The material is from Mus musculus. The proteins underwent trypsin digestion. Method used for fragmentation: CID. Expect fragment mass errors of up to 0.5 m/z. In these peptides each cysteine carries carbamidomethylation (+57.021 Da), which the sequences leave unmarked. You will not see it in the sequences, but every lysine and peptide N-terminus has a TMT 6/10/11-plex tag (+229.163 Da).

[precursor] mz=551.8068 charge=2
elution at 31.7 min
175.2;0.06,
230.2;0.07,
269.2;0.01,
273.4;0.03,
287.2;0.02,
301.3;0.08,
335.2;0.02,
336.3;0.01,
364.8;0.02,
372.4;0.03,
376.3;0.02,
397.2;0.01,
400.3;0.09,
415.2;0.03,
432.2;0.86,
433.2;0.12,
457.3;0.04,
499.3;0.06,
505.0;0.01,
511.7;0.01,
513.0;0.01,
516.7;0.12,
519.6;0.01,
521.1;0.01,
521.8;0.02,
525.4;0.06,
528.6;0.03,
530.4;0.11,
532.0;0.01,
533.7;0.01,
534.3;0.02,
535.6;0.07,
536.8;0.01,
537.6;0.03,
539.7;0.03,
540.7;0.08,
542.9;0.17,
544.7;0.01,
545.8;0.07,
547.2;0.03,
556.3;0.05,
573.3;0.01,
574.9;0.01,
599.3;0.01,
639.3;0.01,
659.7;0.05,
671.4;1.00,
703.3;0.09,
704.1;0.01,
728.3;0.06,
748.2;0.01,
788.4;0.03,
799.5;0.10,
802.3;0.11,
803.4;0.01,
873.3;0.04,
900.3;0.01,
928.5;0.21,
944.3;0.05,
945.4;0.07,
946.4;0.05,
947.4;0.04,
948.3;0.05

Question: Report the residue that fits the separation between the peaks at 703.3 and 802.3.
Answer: A residue mass of 99.1, that of valine (V), matches the observed gap of 99.0.

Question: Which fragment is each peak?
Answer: 175.2 [y1 +R], 432.2 [y4 +GAE], 547.2 [y5 +D], 703.3 [y7 +GV], 802.3 [y8 +V], 301.3 [b1 +A], 400.3 [b2 +V], 457.3 [b3 +G], 556.3 [b4 +V], 671.4 [b5 +D], 728.3 [b6 +G], 799.5 [b7 +A], 928.5 [b8 +E], 415.2 [y4-NH3], 273.4 [a1], 372.4 [a2], 542.9 [precursor-H2O 2+], 433.2 [y4 isotope], 704.1 [y7 isotope], 803.4 [y8 isotope]

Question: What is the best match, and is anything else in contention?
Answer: AVGVDGAER - 99%